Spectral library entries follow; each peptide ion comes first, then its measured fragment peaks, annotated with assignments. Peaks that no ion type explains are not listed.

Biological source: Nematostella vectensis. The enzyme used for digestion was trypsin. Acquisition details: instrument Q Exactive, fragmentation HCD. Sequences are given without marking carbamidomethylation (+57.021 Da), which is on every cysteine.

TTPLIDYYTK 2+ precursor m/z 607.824
84.082 21 K-17 immonium
86.097 100 L/I immonium
129.103 36 y1-18
130.087 51 y1-17
136.076 36 Y immonium
147.113 20 y1
175.108 42 a2
183.150 48 int. PL-28
201.123 17 int. ID-28
203.103 28 b2
211.145 44 int. PL
229.118 13 int. ID
248.161 12 y2
506.773 43 y8(2+)
574.285 16 y4
689.316 23 y5
802.400 47 y6
915.484 28 y7
1012.539 40 y8
Certainty: 99%

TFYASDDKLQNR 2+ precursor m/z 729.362
120.081 14 F immonium
136.076 39 Y immonium
175.119 10 y1
207.112 8 int. YA-28
221.129 100 a2
235.107 9 int. YA
249.124 68 b2
289.161 8 y2
412.188 26 b3
417.219 10 y3
483.224 6 b4
488.244 9 y8(2+)
523.768 15 y9(2+)
530.309 14 y4
605.298 45 y10(2+)
658.403 19 y5
678.826 9 y11(2+)
773.430 15 y6
888.457 17 y7
975.489 45 y8
1046.525 41 y9
1209.589 42 y10
Certainty: 99%

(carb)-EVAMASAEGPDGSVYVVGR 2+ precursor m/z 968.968
136.076 38 Y immonium
171.113 9 int. VA
173.057 11 b1
175.119 9 y1
232.141 33 y2
263.142 8 int. VY
272.125 46 b2
331.210 25 y3
343.163 100 b3
430.279 12 y4
474.203 63 b4
545.241 34 b5
593.340 13 y5
614.262 17 b6-18
632.277 9 b6
685.303 14 b7-18
836.462 21 y8
1048.546 36 y10
1105.568 64 y11
1234.611 30 y12
1305.648 15 y13
1392.676 26 y14
1463.709 16 y15
Certainty: 90%